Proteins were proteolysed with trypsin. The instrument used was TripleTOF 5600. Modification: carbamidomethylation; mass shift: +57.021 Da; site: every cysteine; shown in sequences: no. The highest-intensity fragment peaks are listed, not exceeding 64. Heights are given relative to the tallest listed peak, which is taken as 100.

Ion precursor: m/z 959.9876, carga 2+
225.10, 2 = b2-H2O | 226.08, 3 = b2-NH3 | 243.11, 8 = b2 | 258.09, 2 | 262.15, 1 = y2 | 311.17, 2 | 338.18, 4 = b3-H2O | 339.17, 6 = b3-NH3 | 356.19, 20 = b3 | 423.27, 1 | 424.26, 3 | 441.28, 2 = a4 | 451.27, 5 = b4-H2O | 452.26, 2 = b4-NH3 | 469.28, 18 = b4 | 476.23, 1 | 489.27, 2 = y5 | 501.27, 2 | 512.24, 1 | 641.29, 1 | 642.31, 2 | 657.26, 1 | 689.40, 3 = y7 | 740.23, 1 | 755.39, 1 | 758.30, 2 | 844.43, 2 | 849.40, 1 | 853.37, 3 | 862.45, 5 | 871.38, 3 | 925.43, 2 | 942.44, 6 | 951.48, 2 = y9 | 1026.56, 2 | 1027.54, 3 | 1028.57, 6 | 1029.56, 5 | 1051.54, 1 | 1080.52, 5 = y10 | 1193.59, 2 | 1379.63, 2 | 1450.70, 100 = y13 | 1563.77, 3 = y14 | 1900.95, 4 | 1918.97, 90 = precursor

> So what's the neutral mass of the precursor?
The neutral mass is 1917.961 Da, from (m/z − 1.00728) × 2.

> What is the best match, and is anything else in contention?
{"QNLIPCIEFDTVGAVSR": "almost certain, 99%"}

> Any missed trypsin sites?
No.

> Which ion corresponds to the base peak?
The peak at m/z 1450.70 belongs to y13, i.e. the last 13 residues (PCIEFDTVGAVSR), charge 1+.

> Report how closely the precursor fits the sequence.
The theoretical m/z is 959.9882, which gives an error of -0.6 ppm.

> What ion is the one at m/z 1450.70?
The identity of the m/z 1450.70 peak is y13: the last 13 residues (PCIEFDTVGAVSR), charge 1+.